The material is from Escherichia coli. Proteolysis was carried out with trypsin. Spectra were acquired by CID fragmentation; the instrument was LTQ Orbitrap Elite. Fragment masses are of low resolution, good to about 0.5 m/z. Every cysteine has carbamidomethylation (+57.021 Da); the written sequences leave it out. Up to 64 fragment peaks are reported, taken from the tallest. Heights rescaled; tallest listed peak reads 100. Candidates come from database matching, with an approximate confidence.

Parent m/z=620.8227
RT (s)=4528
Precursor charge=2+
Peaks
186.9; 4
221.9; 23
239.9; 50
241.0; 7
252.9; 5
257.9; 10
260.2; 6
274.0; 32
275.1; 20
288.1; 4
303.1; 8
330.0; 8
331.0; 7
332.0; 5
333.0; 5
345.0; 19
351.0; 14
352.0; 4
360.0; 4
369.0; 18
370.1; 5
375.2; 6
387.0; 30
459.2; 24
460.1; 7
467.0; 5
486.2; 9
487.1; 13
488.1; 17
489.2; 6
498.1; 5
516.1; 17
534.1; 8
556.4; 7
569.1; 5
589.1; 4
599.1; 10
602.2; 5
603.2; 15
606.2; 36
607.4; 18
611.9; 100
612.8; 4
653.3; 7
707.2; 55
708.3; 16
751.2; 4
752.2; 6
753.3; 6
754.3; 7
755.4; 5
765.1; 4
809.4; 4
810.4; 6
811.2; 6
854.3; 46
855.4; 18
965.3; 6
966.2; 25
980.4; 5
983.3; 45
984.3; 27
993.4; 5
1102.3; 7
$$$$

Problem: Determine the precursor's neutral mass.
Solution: A neutral mass of 1239.631 Da follows from (m/z − 1.00728) × 2.

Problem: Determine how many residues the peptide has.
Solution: The peptide has 10 residues.

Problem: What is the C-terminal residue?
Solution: Residue: arginine (R).

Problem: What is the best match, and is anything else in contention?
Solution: EKEFTFNGIR (0.99)

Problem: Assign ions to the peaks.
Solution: b2-H2O at 239.9 | b2 at 257.9 | y2 at 288.1 | y3 at 345.0 | b3-H2O at 369.0 | b3 at 387.0 | y4 at 459.2 | y4+i at 460.1 | b4-H2O at 516.1 | b4 at 534.1 | y5-NH3 at 589.1 | y5 at 606.2 | y5+i at 607.4 | precursor-H2O²⁺ at 611.9 | y6 at 707.2 | y6+i at 708.3 | a6 at 754.3 | b6-NH3 at 765.1 | y7 at 854.3 | y7+i at 855.4 | y8-H2O at 965.3 | y8-NH3 at 966.2 | y8 at 983.3 | y8+i at 984.3

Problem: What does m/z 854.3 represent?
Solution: m/z 854.3 corresponds to y7, i.e. the last 7 residues (FTFNGIR), charge 1+.

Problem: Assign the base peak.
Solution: m/z 611.9 is due to precursor-H2O²⁺, that is, the whole peptide after loss of water.

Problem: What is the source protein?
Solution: D-alanyl-D-alanine carboxypeptidase DacA (dacA, P0AEB4), residues 214 to 223.

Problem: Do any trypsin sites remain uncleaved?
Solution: Yes, 1; the enzyme did not cut after K2.